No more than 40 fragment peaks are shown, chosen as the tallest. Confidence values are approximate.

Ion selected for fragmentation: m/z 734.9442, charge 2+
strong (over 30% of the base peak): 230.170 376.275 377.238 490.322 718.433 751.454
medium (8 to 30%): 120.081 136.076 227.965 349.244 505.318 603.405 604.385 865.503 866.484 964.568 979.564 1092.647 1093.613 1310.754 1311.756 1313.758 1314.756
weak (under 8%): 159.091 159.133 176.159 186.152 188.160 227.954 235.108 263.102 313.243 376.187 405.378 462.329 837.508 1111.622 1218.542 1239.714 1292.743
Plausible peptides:
  (+229.16)-FLLDFVEK(+229.16) (near certain, 99%)
Modified residues: a TMT 6/10/11-plex tag on the N-terminus and a TMT 6/10/11-plex tag on K8
Chemical formula: C66[13C]8H115N11[15N]2O17
Theoretical neutral mass: 1467.8743 Da
Precursor error: -0.3 ppm
Observed mass: 1467.874 Da
Marked peaks: 376.275 = y1, 505.318 = y2, 604.385 = y3, 751.454 = y4, 866.484 = y5, 979.564 = y6, 1092.647 = y7, 377.238 = b1, 490.322 = b2, 603.405 = b3, 718.433 = b4, 865.503 = b5, 964.568 = b6, 1093.613 = b7, 349.244 = a1, 462.329 = a2, 837.508 = a5, 235.108 = internal-DF-CO, 263.102 = internal-DF, 376.187 = internal-LDF, 120.081 = imm. F, 230.170 = cleaved tag

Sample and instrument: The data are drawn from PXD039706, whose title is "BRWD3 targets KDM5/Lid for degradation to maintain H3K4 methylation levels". This one is from Drosophila melanogaster. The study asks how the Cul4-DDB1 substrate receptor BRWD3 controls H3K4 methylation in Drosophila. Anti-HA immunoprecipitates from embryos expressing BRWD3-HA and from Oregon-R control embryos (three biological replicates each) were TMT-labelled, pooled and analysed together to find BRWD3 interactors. The sample: material: embryos; time: 18-24 h after egg laying; extract: anti-HA immunoprecipitation; mixed conditions: BRWD3-HA IP and Oregon-R control IP, 3 replicates each. Digestion protease: trypsin. Mass spectrometer Orbitrap Fusion, fragmentation HCD.